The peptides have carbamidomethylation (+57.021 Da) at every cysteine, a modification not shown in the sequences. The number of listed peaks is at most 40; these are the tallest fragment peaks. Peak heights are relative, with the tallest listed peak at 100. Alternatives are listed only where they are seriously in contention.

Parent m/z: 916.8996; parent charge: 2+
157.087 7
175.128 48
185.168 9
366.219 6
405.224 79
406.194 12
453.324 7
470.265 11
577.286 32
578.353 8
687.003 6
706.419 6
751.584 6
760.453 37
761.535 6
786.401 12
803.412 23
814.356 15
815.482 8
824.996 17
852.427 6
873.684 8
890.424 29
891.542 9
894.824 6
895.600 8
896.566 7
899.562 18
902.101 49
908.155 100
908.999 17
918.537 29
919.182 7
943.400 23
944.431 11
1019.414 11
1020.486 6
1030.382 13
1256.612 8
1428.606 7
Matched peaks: 814.356 -> b7, 943.400 -> b8, 1019.414 -> y9, 1428.606 -> b13
Leading candidate: SPERSQEESPEGDTER
Match confidence: possible, 60%
Precursor neutral mass: 1831.785 Da

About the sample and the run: Recorded for this sample: run type: standard. Fragmentation method: HCD. Source: synthetic peptides.